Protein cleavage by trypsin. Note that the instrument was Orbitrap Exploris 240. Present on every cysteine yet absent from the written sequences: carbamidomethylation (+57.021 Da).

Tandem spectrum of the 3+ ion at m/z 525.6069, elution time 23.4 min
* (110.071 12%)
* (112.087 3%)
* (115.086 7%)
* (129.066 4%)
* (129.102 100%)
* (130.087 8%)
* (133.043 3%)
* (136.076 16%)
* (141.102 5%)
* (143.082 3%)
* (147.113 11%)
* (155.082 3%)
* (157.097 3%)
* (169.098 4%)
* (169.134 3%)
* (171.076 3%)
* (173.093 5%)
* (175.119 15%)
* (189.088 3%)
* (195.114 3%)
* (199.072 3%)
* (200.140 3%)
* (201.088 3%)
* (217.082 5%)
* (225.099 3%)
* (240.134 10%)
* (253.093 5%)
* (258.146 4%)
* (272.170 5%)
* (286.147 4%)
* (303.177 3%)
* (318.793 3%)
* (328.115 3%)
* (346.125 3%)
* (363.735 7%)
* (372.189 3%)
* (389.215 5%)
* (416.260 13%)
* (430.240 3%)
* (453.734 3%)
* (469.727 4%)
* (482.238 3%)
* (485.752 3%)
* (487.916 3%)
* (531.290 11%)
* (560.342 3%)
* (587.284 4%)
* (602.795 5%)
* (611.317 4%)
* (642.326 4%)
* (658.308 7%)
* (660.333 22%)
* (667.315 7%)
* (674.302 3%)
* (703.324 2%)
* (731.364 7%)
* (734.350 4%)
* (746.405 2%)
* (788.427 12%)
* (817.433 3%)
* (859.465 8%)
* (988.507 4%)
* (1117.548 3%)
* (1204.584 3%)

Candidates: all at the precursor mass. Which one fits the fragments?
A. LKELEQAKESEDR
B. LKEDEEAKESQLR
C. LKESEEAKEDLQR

Which one? C, LKESEEAKEDLQR. Count the b and y ions that match: 5 for A, 6 for B and 14 for C.

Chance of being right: 0.99
What each peak is: 175.119 [y1] | 303.177 [y2] | 416.260 [y3] | 531.290 [y4] | 660.333 [y5] | 788.427 [y6] | 859.465 [y7] | 430.240 [y7(2+)] | 988.507 [y8] | 1117.548 [y9] | 1204.584 [y10] | 602.795 [y10(2+)] | 667.315 [y11(2+)] | 731.364 [y12(2+)] | 642.326 [y5-18] | 485.752 [y8-18(2+)] | 658.308 [y11-18(2+)] | 328.115 [ESE-18 internal] | 346.125 [ESE internal] | 112.087 [R-17 immonium]